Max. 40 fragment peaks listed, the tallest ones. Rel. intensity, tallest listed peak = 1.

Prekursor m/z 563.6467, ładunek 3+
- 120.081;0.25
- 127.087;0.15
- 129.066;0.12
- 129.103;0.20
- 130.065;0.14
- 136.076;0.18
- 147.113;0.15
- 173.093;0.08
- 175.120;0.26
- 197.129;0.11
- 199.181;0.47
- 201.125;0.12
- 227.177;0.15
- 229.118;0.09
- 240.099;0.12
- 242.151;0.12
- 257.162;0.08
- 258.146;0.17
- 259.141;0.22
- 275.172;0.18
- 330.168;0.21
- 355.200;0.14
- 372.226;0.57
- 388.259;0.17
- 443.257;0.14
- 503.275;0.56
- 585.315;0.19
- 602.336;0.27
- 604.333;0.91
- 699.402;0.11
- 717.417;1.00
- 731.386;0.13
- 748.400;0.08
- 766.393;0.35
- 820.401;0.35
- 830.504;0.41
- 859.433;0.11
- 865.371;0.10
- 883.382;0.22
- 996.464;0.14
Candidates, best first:
1. SK(+43.01)LMVEQILTDLQK | 0.80
2. (+43.01)-SKLMVEQILTDLQK | 0.05
Too few site-determining ions to place the modification firmly.
Precursor neutral mass: 1687.918 Da
Explained peaks (best match): 129.103 is y1-H2O; 147.113 is y1; 199.181 is internal-IL-CO; 201.125 is internal-VE-CO; 227.177 is internal-IL; 229.118 is internal-VE; 242.151 is internal-QI; 257.162 is y2-H2O; 258.146 is y2-NH3; 259.141 is b2; 275.172 is y2; 330.168 is internal-LTD; 355.200 is b3-NH3; 372.226 is b3; 388.259 is y3; 585.315 is b5-NH3; 602.336 is b5; 604.333 is y5; 699.402 is y6-H2O; 717.417 is y6; 731.386 is b6; 830.504 is y7; 859.433 is b7

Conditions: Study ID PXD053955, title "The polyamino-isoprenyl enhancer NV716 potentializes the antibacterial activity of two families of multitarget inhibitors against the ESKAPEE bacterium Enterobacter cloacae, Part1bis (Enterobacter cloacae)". Sample organism: Enterobacter cloacae. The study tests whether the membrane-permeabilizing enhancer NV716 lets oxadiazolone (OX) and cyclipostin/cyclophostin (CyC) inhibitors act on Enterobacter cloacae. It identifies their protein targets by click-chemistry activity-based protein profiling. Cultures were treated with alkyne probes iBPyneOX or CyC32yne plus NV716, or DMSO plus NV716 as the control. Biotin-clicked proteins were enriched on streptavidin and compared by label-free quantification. Sample conditions: strain: ATCC 23355; material: cell lysate; extract: streptavidin enrichment of click-labelled proteins. Proteins were proteolysed with trypsin. Note that the instrument was Q Exactive Plus. Peaks come from MaxQuant's processed lists, in which most multiply charged fragments are given as 1+.